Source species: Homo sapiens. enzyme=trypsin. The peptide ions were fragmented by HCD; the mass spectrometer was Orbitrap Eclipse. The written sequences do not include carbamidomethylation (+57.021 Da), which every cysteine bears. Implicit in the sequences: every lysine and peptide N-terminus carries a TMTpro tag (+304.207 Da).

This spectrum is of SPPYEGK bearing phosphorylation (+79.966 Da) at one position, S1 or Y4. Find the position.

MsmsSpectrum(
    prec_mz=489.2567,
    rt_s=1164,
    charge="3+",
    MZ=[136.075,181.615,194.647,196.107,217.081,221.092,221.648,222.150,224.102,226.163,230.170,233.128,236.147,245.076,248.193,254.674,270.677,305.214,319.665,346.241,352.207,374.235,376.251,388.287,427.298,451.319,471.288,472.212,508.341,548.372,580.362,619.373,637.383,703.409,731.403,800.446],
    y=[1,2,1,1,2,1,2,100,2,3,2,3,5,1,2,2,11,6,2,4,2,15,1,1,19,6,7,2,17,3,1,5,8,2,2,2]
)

Assigned site S1: S(+79.97)PPYEGK. The assignment to S1 agrees with b1 at 472.212 and y4 at 800.446, while the assignment to Y4 does not.

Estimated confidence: high, 99%
Interpreted peaks:
mz,ion
451.319,y1
226.163,y1++
508.341,y2
254.674,y2++
637.383,y3
800.446,y4
472.212,b1
619.373,y3-H2O
471.288,b2-H3PO4
731.403,b4-H3PO4
136.075,immonium Y
305.214,intact tag